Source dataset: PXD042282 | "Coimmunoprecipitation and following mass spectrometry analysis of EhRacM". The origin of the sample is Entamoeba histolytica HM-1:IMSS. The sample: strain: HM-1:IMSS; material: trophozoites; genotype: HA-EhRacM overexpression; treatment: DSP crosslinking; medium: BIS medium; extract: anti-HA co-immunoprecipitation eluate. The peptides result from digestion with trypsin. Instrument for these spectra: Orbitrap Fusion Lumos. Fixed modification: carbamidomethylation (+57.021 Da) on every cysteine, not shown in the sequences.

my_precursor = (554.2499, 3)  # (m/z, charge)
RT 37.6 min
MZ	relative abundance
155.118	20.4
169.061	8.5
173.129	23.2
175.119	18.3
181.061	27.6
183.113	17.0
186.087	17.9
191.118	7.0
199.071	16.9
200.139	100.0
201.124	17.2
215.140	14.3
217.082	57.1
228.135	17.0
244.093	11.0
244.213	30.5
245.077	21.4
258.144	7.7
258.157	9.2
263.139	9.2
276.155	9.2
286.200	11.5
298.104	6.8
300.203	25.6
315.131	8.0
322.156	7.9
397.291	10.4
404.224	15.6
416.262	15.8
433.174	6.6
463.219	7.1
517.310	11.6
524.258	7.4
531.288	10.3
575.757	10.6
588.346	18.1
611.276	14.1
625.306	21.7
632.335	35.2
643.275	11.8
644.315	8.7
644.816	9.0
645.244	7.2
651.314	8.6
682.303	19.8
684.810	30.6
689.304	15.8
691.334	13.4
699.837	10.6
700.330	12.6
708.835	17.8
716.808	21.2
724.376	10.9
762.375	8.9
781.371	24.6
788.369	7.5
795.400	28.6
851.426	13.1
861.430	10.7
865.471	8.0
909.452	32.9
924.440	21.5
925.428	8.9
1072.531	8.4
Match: DEENTYKVENYEK
How sure: 99%
Formula: C71H105N17O29 | Monoisotopic mass: 1659.7264 Da | Explained intensity: 18% | Backbone bonds with an ion: 6 of 12 | Protein match: Myosin heavy chain (EHI_110180, C4LU72) | Species: Entamoeba histolytica | Measured neutral mass: 1659.728 Da | Order not shown by the fragments: D1-E2, N4-T5, Y6-K7, E9-Y11, E12-K13
Labelled peaks: y2 = 276.155 | y5 = 682.303 | y6 = 781.371 | y8 = 1072.531 | y10²⁺ = 644.315 | y11²⁺ = 708.835 | b2 = 245.077 | y2-H2O = 258.144 | y11-H2O²⁺ = 699.837 | a2 = 217.082 | y10²⁺+i = 644.816